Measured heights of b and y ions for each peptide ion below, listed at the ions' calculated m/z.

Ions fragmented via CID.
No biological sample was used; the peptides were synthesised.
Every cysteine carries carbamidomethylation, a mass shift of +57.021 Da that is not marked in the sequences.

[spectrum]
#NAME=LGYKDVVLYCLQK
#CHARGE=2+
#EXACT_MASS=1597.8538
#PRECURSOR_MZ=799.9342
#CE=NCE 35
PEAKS
(275.171,58) = y2;
(334.176,106) = b3;
(388.221,144) = b7^2;
(388.255,144) = y3;
(462.255,144) = y7^2;
(462.271,144) = b4;
(526.295,50) = b9^2;
(548.286,535) = y4;
(569.302,36) = y9^2;
(577.298,324) = b5;
(606.310,65) = b10^2;
(633.350,492) = y10^2;
(662.852,72) = b11^2;
(676.366,569) = b6;
(711.349,944) = y5;
(714.881,210) = y11^2;
(743.392,250) = y12^2;
(775.435,934) = b7;
(824.433,835) = y6;
(888.519,595) = b8;
(923.502,906) = y7;
(1022.570,639) = y8;
(1051.582,523) = b9;
(1137.597,999) = y9;
(1211.613,122) = b10;
(1265.692,117) = y10;
(1324.697,219) = b11;
(1428.755,4) = y11;
(1452.755,141) = b12

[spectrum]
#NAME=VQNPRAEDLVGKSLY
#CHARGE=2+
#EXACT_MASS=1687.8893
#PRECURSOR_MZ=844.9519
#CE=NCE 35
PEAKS
(295.165,5) = y2;
(342.177,20) = b3;
(382.197,10) = y3;
(390.237,1) = y7^2;
(398.209,11) = b7^2;
(439.230,5) = b4;
(455.723,6) = b8^2;
(510.292,44) = y4;
(512.265,24) = b9^2;
(512.271,24) = y9^2;
(547.790,21) = y10^2;
(561.799,23) = b10^2;
(567.314,228) = y5;
(590.309,16) = b11^2;
(595.331,34) = b5;
(625.841,4) = y11^2;
(654.357,128) = b12^2;
(666.368,94) = b6;
(666.382,94) = y6;
(674.367,61) = y12^2;
(697.873,702) = b13^2;
(731.388,112) = y13^2;
(754.415,549) = b14^2;
(779.466,189) = y7;
(795.411,137) = b7;
(795.418,137) = y14^2;
(894.493,46) = y8;
(910.438,448) = b8;
(1023.522,309) = b9;
(1023.536,309) = y9;
(1094.573,92) = y10;
(1122.590,999) = b10;
(1179.612,349) = b11;
(1250.674,5) = y11;
(1307.707,148) = b12;
(1347.727,71) = y12;
(1394.739,4) = b13;
(1461.770,43) = y13;
(1507.823,1) = b14

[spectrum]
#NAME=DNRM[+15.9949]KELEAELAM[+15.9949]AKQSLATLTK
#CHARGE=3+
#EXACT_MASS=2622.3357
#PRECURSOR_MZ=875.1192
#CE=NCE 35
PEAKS
(248.160,56) = y2;
(267.110,18) = b4^2;
(267.168,18) = y5^2;
(323.710,27) = y6^2;
(331.158,7) = b5^2;
(361.245,150) = y3;
(367.226,40) = y7^2;
(386.178,44) = b3;
(431.256,26) = y8^2;
(452.221,143) = b7^2;
(462.292,237) = y4;
(495.303,61) = y9^2;
(530.822,46) = y10^2;
(533.214,155) = b4;
(533.329,155) = y5;
(552.261,145) = b9^2;
(604.339,186) = y11^2;
(616.782,200) = b10^2;
(639.858,178) = y12^2;
(646.413,163) = y6;
(661.309,118) = b5;
(673.324,117) = b11^2;
(696.400,525) = y13^2;
(708.843,302) = b12^2;
(733.445,570) = y7;
(782.361,409) = b13^2;
(790.351,425) = b6;
(796.440,342) = y15^2;
(817.879,999) = b14^2;
(860.961,454) = y16^2;
(861.504,646) = y8;
(881.927,39) = b15^2;
(903.435,82) = b7;
(917.503,318) = y17^2;
(982.024,205) = y18^2;
(989.472,690) = b17^2;
(989.599,690) = y9;
(1032.478,257) = b8;
(1046.014,144) = b18^2;
(1046.072,144) = y19^2;
(1060.636,569) = y10;
(1081.533,379) = b19^2;
(1103.515,100) = b9;
(1119.590,407) = y20^2;
(1132.057,463) = b20^2;
(1188.599,405) = b21^2;
(1197.640,189) = y21^2;
(1207.672,339) = y11;
(1232.558,134) = b10;
(1239.122,298) = b22^2;
(1254.662,63) = y22^2;
(1278.709,216) = y12;
(1345.642,70) = b11;
(1391.793,67) = y13;
(1416.679,104) = b12;
(1520.835,23) = y14;
(1591.872,7) = y15